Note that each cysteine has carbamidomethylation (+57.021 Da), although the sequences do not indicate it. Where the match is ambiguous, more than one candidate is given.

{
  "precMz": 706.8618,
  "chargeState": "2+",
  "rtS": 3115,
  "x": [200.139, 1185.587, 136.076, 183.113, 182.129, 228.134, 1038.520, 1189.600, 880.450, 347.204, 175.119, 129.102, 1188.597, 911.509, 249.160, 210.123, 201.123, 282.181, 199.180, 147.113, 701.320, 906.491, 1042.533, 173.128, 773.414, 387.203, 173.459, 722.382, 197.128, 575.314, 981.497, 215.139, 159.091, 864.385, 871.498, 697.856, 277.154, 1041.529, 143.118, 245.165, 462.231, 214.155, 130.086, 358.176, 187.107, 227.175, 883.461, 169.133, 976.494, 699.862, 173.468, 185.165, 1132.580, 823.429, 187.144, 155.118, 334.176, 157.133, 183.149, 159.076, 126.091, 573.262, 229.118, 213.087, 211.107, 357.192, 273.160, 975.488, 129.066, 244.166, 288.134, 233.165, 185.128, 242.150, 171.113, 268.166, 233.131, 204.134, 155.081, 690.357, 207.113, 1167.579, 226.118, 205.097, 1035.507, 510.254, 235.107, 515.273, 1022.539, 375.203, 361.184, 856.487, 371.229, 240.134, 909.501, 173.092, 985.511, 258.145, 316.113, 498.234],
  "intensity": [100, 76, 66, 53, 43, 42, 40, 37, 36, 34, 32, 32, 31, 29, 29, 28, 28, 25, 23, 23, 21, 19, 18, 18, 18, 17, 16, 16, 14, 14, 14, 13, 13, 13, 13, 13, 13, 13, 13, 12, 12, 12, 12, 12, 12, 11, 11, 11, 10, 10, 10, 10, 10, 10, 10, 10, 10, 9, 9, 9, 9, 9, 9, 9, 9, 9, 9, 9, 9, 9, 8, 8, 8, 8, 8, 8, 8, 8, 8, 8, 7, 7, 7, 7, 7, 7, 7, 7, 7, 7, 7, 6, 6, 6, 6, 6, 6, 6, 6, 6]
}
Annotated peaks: 175.119 (y1 +R), 347.204 (y3 +TA), 462.231 (y4 +D), 575.314 (y5 +L), 722.382 (y6 +F), 823.429 (y7 +T), 880.450 (y8 +G), 981.497 (y9 +T), 1038.520 (y10 +G), 1185.587 (y11 +F), 228.134 (b2 +QV), 375.203 (b3 +F), 210.123 (b2-18), 211.107 (b2-17), 357.192 (b3-18), 358.176 (b3-17), 573.262 (b6-17), 200.139 (a2), 697.856 (precursor-18(2+))
Peptide: QVFGTGTFLDTAR
Estimated probability: 99%
Other contenders: none
Modifications: none
Molecular formula: C63H97N17O20
Calculated mass: 1411.7096 Da
Mass error: -0.4 ppm
Backbone bonds with an ion: 10 of 12
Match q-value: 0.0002
Measured neutral mass: 1411.709 Da
Order taken from the database: Q1-V2, T11-A12

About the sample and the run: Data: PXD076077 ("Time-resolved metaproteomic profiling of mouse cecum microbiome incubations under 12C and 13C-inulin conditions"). Proteins were subjected to digestion with trypsin. Instrument: Orbitrap Fusion (fragmentation by HCD).